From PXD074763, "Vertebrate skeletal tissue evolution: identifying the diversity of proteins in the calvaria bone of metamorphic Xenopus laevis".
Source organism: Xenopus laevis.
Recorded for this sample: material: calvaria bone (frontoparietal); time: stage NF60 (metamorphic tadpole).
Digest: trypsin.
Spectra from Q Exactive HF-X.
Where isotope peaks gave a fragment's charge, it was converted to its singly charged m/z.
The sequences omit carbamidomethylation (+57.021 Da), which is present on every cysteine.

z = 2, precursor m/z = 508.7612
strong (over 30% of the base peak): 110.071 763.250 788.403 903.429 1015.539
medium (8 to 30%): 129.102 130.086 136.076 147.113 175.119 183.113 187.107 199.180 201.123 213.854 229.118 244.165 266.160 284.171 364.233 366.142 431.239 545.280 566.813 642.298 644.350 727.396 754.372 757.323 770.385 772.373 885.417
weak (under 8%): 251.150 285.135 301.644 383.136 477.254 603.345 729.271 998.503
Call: LDGSVNFHK - almost certain
Monoisotopic mass: 1015.5087 Da; Mass error: -0.8 ppm; Matched intensity: 44%; Backbone bonds with an ion: 7 of 8; Observed mass: 1015.508 Da
Identified fragments: 147.113 y_1; 284.171 y_2; 431.239 y_3; 545.280 y_4; 644.350 y_5; 788.403 y_7; 903.429 y_8; 229.118 b_2; 129.102 y_1-H2O; 130.086 y_1-NH3; 266.160 y_2-H2O; 770.385 y_7-H2O; 885.417 y_8-H2O; 201.123 a_2; 110.071 imm(H)